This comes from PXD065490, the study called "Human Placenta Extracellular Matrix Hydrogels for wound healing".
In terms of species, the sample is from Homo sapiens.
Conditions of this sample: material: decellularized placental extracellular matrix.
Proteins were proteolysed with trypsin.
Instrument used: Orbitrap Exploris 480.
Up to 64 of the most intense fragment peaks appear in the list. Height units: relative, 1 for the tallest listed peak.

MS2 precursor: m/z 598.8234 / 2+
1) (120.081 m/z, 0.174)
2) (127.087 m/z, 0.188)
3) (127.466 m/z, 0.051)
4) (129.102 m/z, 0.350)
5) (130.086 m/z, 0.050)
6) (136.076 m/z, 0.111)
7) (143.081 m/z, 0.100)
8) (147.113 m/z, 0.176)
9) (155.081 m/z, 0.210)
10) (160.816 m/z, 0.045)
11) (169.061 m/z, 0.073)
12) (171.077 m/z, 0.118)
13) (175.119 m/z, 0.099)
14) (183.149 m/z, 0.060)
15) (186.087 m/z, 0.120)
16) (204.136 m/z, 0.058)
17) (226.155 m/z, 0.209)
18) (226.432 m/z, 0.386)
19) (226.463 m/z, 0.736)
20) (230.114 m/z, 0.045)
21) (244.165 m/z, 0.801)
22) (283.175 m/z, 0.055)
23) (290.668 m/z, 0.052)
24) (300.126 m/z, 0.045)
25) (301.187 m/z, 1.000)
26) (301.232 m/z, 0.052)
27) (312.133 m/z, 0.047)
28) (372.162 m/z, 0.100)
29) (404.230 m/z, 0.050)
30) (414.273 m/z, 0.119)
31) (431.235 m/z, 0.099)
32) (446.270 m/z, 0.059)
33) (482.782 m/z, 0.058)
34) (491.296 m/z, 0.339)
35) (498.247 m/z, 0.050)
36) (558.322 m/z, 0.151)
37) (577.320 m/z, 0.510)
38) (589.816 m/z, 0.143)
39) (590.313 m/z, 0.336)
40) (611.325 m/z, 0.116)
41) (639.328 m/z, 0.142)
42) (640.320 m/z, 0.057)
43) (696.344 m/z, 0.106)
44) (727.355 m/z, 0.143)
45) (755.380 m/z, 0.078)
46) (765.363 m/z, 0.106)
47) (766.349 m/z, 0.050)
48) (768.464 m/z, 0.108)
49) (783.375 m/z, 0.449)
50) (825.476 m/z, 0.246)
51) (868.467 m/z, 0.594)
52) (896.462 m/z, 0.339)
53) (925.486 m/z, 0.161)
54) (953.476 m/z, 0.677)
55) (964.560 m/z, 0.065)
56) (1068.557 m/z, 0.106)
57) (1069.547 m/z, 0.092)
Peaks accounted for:
m/z 147.11: y1
m/z 244.17: y2
m/z 301.19: y3
m/z 414.27: y4
m/z 558.32: y6
m/z 768.46: y8
m/z 825.48: y9
m/z 491.30: y10²⁺
m/z 372.16: b3
m/z 639.33: b6
m/z 696.34: b7
m/z 783.38: b8
m/z 896.46: b9
m/z 953.48: b10
m/z 129.10: y1-H2O
m/z 130.09: y1-NH3
m/z 226.16: y2-H2O
m/z 283.18: y3-H2O
m/z 964.56: y10-NH3
m/z 482.78: y10-NH3²⁺
m/z 765.36: b8-H2O
m/z 766.35: b8-NH3
m/z 611.33: a6
m/z 755.38: a8
m/z 868.47: a9
m/z 925.49: a10
m/z 589.82: precursor-H2O²⁺
m/z 590.31: precursor-NH3²⁺
m/z 127.09: int(GP-CO)
m/z 155.08: int(GP)
Suggested sequence: [+43.0058]-GDRGPIGSIGPK (highly likely)
Modifications: carbamylation on the N-terminus
Share of listed intensity explained: 68%
Bond coverage: 9 of 11
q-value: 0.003
Source protein: Collagen alpha-3(VI) chain (COL6A3, P12111)
Protein positions: 2041-2052
Order taken from the database: G1-D2, P5-I6